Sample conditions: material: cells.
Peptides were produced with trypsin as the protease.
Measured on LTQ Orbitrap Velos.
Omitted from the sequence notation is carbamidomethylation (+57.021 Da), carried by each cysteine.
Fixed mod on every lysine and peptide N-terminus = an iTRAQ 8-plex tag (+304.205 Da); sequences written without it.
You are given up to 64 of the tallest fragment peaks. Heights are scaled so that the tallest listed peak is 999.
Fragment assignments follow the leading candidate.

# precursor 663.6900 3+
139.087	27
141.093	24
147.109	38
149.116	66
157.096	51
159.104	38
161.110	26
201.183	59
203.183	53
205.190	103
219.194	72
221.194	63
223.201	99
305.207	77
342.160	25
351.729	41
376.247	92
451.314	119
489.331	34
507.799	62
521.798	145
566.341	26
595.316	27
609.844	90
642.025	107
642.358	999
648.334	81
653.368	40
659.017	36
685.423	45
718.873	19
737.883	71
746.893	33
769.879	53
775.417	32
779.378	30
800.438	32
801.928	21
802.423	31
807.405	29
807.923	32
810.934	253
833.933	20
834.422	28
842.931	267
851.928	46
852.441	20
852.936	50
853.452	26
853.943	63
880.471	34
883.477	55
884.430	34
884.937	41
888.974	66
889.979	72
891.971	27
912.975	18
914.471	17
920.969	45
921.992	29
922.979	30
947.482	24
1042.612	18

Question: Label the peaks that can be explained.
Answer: b4++ at 351.729; b1+ at 376.247; y1+ at 451.314; b2+ at 489.331; b7++ at 521.798; y2+ at 566.341; b8++ at 595.316; precursor-CH4SO+++ at 642.358; y3+ at 653.368; b4-NH3+ at 685.423; b11++ at 769.879; y11-CH4SO++ at 775.417; y4+ at 800.438; y11++ at 807.405; y5-CH4SO+ at 883.477; y5+ at 947.482

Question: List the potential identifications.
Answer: ALGRPQDM(+15.99)FSDK
Estimated confidence: 0.99

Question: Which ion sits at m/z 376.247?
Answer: m/z 376.247, ion b1+, the first residue (A), charge 1+.